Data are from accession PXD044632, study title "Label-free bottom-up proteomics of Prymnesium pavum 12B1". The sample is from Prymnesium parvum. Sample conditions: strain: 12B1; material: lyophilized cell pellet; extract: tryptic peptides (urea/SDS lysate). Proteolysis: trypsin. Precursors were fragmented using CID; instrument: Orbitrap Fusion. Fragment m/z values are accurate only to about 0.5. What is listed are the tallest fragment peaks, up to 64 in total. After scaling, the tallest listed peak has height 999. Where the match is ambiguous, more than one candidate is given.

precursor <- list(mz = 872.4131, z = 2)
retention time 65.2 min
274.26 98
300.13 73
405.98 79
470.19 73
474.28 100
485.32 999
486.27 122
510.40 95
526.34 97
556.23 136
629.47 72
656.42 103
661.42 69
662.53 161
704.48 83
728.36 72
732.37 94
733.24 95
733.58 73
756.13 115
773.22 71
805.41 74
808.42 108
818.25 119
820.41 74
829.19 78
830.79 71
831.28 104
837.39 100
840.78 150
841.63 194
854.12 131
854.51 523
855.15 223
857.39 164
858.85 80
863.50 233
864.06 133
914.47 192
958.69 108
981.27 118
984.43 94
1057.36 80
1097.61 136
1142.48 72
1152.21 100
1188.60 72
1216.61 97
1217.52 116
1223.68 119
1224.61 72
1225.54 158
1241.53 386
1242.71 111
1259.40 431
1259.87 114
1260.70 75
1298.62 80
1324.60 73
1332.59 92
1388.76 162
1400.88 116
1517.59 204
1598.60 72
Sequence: EVLADAEEDESAPLQK
Match confidence: 90%
Lower-ranked matches: none in contention
Modifications: none; Precursor mass error: -5.4 ppm; Explained intensity: 33%; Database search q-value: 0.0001; Protein: UDP-galactose transporter (AB1Y20_005504, A0AB34J7E9); Position in protein: 453-468; Precursor neutral mass: 1742.812 Da; Stretches of unproven order: E1-D5, A6-E7, D9-S11, P13-K16
Annotation: {"485.32": "y4", "556.23": "y5", "1216.61": "y11", "728.36": "b7", "857.39": "b8", "1188.60": "b11", "1259.40": "b12", "510.40": "b5-H2O", "1241.53": "b12-H2O", "863.50": "prec-H2O^2+", "486.27": "y4 isotope", "1242.71": "b12-H2O isotope"}